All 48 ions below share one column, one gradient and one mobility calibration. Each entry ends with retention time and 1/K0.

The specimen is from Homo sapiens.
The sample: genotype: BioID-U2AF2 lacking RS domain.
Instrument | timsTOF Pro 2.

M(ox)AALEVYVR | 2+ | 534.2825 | 54.7 min | 0.918
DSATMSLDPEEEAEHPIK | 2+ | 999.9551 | 59.6 min | 1.183
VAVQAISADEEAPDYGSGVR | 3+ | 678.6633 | 60.0 min | 0.959
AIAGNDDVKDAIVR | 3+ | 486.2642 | 46.9 min | 0.818
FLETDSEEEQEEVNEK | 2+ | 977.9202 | 49.6 min | 1.144
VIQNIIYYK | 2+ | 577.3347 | 59.6 min | 0.948
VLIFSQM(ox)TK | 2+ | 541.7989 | 55.0 min | 0.907
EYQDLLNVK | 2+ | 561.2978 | 59.6 min | 0.931
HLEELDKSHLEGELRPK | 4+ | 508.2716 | 45.9 min | 0.862
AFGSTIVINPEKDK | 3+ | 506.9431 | 55.0 min | 0.848
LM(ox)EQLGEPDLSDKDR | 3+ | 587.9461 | 48.8 min | 0.909
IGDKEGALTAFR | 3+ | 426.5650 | 48.1 min | 0.756
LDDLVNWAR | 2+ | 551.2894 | 67.4 min | 0.899
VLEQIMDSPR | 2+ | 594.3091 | 56.7 min | 0.968
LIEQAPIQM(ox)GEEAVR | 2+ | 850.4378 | 57.0 min | 1.073
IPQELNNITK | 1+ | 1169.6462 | 51.3 min | 1.422
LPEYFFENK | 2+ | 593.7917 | 66.7 min | 0.931
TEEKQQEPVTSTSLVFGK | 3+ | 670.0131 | 56.3 min | 0.885
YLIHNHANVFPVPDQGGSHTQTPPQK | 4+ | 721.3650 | 49.7 min | 1.029
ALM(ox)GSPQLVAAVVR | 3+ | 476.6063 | 68.1 min | 0.838
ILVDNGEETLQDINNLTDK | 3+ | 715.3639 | 62.2 min | 0.972
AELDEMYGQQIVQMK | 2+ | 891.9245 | 71.8 min | 1.132
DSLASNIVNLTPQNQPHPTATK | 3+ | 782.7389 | 65.1 min | 0.957
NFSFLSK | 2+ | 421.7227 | 58.6 min | 0.786
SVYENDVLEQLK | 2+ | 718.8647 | 67.9 min | 1.021
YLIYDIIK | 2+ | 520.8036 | 79.3 min | 0.890
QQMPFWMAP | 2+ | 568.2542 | 91.3 min | 0.889
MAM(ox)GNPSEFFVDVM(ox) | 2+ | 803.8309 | 84.6 min | 1.048
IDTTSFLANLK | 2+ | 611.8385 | 77.9 min | 0.955
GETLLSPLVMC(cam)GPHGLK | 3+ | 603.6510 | 75.2 min | 0.905
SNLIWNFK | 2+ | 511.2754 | 70.1 min | 0.863
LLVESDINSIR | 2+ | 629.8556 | 63.3 min | 0.962
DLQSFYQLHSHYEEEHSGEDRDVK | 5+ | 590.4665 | 52.2 min | 0.872
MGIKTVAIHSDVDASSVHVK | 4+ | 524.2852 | 51.5 min | 0.884
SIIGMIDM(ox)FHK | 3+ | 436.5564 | 73.7 min | 0.780
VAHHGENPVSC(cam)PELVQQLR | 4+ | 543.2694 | 52.4 min | 0.904
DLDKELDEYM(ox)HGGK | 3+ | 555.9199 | 48.2 min | 0.816
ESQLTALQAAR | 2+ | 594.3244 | 47.3 min | 0.924
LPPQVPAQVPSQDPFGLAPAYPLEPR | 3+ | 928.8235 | 92.1 min | 1.018
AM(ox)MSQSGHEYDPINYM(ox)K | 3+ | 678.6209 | 45.4 min | 0.889
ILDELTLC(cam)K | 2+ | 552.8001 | 64.3 min | 0.884
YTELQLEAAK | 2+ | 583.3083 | 50.3 min | 0.939
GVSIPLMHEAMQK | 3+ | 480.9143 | 61.4 min | 0.826
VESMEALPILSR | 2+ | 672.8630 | 75.0 min | 0.974
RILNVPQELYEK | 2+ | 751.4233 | 58.9 min | 1.062
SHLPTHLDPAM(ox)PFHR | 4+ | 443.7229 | 46.0 min | 0.798
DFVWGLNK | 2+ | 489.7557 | 69.8 min | 0.824
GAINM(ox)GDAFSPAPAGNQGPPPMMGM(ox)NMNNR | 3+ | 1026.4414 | 68.5 min | 1.049